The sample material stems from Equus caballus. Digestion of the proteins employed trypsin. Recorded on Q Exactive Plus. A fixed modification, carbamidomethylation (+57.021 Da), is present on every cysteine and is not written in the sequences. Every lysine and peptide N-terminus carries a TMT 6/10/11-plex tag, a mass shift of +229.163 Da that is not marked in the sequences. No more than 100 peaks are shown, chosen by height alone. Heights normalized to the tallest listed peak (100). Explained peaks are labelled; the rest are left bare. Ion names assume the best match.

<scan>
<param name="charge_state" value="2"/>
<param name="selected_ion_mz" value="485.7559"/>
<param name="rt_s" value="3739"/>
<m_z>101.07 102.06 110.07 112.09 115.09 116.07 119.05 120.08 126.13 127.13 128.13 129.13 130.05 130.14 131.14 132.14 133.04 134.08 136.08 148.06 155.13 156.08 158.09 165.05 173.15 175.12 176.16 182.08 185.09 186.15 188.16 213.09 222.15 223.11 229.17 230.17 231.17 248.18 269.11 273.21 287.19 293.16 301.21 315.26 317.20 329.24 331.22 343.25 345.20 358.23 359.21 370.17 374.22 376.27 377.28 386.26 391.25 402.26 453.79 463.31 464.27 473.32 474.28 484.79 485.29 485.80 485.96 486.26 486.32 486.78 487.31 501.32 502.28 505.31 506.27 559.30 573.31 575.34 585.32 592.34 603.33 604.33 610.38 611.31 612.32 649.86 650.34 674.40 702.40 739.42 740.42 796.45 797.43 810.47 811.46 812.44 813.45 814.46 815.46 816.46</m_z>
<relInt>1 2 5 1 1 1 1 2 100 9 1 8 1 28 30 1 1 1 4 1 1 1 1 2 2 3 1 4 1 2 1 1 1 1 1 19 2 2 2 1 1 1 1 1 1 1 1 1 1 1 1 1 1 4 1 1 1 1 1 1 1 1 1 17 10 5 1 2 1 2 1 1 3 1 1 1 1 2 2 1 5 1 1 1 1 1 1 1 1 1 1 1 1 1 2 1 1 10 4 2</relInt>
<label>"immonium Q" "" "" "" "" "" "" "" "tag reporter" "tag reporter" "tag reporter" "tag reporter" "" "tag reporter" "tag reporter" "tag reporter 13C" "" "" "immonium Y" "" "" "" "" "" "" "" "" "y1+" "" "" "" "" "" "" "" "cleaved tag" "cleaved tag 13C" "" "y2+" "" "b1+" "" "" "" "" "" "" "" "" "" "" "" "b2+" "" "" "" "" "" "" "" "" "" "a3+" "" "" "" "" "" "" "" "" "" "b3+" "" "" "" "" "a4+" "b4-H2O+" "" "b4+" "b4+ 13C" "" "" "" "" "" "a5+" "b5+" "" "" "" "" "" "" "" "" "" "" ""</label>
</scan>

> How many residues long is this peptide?
7 residues.

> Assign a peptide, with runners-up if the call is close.
* GSQTVSY (secure, 98%)